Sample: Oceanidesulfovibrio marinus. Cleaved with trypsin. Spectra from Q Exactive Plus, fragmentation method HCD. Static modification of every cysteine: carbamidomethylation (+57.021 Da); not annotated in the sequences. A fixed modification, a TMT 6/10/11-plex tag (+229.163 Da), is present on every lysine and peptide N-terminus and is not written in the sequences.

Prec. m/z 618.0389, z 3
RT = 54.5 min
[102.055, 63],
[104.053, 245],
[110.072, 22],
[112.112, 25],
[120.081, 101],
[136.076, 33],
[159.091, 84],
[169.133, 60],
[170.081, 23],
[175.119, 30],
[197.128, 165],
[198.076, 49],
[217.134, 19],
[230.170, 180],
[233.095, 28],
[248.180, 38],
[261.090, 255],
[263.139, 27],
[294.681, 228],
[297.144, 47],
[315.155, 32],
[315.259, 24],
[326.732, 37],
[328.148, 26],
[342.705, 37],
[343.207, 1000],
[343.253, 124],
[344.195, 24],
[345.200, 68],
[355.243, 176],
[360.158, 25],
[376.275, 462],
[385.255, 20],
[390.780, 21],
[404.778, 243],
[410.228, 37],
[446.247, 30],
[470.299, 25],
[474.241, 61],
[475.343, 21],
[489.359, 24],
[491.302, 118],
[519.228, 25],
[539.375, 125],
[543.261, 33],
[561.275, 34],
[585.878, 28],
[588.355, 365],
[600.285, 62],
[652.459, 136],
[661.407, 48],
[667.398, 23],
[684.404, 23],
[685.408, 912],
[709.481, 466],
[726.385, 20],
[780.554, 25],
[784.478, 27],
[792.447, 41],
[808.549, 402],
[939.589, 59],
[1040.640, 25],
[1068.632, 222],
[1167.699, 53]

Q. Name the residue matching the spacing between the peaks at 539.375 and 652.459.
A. The two peaks differ by 113.084; this matches leucine or isoleucine (L/I), residue mass 113.084.

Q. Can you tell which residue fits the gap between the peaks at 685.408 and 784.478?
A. The difference is 99.070, which corresponds to valine (V), residue mass 99.068.

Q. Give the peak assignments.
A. y1 +K 376.28, y2 +D 491.30, y3 +P 588.36, y3²⁺ 294.68, y4 +P 685.41, y4²⁺ 343.21, y5 +V 784.48, b1 +L 343.25, b3 +PV 539.38, b4 +I 652.46, b5 +G 709.48, b6 +V 808.55, b7 +M 939.59, b8 +E 1068.63, b9 +V 1167.70, y4-H2O 667.40, a1 315.26, a6 780.55, a8 1040.64, internal PV-CO 169.13, internal PV 197.13, internal ME-CO 233.10, internal ME 261.09, internal VME 360.16, imm(E) 102.06, imm(M) 104.05, cleaved tag 230.17

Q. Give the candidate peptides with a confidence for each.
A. LPVIGVMEVPPDK (confidence 0.99)

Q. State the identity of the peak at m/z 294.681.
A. It is y3²⁺ at m/z 294.681: the last 3 residues (PDK), charge 2+.

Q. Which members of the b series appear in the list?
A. b1, b3, b4, b5, b6, b7, b8 and b9.

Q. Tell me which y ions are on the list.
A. y1, y2, y3, y4 and y5.

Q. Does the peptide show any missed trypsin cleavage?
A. No site was missed.